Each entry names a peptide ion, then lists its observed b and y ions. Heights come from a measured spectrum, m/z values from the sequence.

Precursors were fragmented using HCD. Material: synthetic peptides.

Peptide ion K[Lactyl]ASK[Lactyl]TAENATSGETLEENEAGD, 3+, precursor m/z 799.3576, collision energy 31
134.045 999 y1
180.100 8 b3^2
191.066 957 y2
262.103 409 y3
272.160 350 b2
330.682 21 b5^2
359.193 257 b3
366.200 76 b6^2
391.146 36 y4
430.722 139 b7^2
487.743 263 b8^2
505.189 104 y5
523.262 778 b9^2
559.309 261 b4
573.786 102 b10^2
634.231 90 y6
645.812 45 b12^2
660.356 241 b5
710.334 13 b13^2
731.393 209 b6
760.857 58 b14^2
763.274 22 y7
817.399 31 b15^2
860.436 253 b7
876.358 32 y8
881.921 56 b16^2
946.442 4 b17^2
974.479 178 b8
977.406 6 y9
1045.516 171 b9
1067.985 56 b19^2
1146.564 63 b10
1163.470 3 y11
1233.596 13 b11
1250.502 12 y12
1351.550 12 y13
1419.660 24 b13
1520.708 24 b14

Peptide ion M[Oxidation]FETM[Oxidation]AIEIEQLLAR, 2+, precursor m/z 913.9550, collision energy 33
175.119 999 y1
246.156 91 y2
295.111 233 b2
424.154 227 b3
472.324 57 y4
600.383 81 y5
729.425 128 y6
842.509 127 y7
971.552 284 y8
1084.636 199 y9
1155.673 159 y10

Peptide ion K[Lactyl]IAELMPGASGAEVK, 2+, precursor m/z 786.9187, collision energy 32
147.113 75 y1
246.181 55 y2
314.207 393 b2
331.179 4 y7^2
375.224 40 y3
385.245 322 b3
408.217 46 y9^2
446.261 38 y4
473.737 13 y10^2
503.282 73 y5
514.287 270 b4
564.292 1 b11^2
590.314 86 y6
627.371 107 b5
661.352 50 y7
718.373 79 y8
758.412 49 b6
815.426 999 y9
855.464 2 b7
912.486 1 b8
946.466 369 y10
983.523 3 b9
1059.550 207 y11
1127.577 2 b11
1188.593 134 y12
1259.630 392 y13
1327.656 4 b13
1372.714 35 y14

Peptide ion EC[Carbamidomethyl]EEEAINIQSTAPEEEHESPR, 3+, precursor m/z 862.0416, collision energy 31
175.119 49 y1
272.172 13 y2
290.081 17 b2
359.204 29 y3
419.123 10 b3
488.246 4 y4
548.166 9 b4
555.247 46 y9^2
625.305 17 y5
677.208 3 b5
684.805 13 y12^2
748.245 30 b6
754.348 12 y6
861.329 14 b7
862.398 999 y15^2
883.390 10 y7
918.940 8 y16^2
954.458 6 y17^2
1012.433 3 y8
1018.980 6 y18^2
1083.501 4 y19^2
1109.486 126 y9
1180.523 20 y10
1205.503 3 b21^2
1303.547 2 b11
1368.603 22 y12
1496.661 17 y13

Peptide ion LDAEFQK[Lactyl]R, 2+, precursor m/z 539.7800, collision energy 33
175.119 595 y1
229.118 694 b2
300.155 170 b3
325.685 61 y4^2
375.235 127 y2
429.198 34 b4
503.294 325 y3
650.362 999 y4
779.405 440 y5
850.442 921 y6
965.469 718 y7

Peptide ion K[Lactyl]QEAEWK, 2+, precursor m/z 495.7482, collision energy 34
147.113 705 y1
329.182 520 b2
333.192 999 y2
458.225 249 b3
462.235 93 y3
529.262 126 b4
533.272 253 y4
658.304 89 b5
662.314 684 y5
790.373 313 y6

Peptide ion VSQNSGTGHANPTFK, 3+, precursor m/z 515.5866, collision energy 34
147.113 526 y1
187.108 431 b2
294.181 656 y2
315.166 24 b3
395.229 99 y3
407.714 181 y7^2
436.225 199 y8^2
486.749 191 y9^2
492.282 999 y4
515.259 455 y10^2
516.241 54 b5
558.775 599 y11^2
606.325 428 y5
615.797 709 y12^2
677.362 597 y6
679.826 77 y13^2
723.342 712 y14^2
814.421 249 y7
871.442 508 y8
972.490 215 y9
1029.511 456 y10
1116.543 440 y11
1230.586 385 y12